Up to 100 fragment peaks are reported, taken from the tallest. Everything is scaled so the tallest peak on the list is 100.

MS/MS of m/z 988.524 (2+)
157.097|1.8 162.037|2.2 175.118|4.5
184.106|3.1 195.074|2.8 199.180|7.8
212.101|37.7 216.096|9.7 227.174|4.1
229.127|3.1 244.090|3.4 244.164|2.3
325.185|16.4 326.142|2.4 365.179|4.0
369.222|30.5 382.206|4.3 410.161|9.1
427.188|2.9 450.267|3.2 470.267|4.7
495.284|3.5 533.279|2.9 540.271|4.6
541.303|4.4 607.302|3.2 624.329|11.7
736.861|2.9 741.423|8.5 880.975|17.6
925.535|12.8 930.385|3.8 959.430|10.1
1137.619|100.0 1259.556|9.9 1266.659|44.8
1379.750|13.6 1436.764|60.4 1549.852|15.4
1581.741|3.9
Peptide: TNPNLGLEPDALSLATPPR - 99%
Modifications: none | Elemental formula: C86H142N24O29 | Explained intensity: 85% | Bond coverage: 12 of 18 | Observed mass: 1975.033 Da | Order not fixed by the main ion series: T1-N2, P3-N4, P9-D10, A11-L12, S13-L14
Peak assignments: 1137.619 -> y(11); 1436.764 -> y(14); 1266.659 -> y(12); 212.101 -> internal NP; 369.222 -> y(3); 880.975 -> y(17)²⁺; 325.185 -> internal PNL; 1549.852 -> y(15); 1379.750 -> y(13); 925.535 -> y(9); 624.329 -> internal PNLGLE; 216.096 -> b(2); 410.161 -> b(4)-NH3; 741.423 -> y(7); 470.267 -> y(4); 540.271 -> b(5); 175.118 -> y(1); 541.303 -> y(5); 382.206 -> internal PNLG; 184.106 -> internal NP-CO; 427.188 -> b(4); 326.142 -> internal NPN

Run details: Peptides were generated by digestion with trypsin. Acquisition was done on Q Exactive.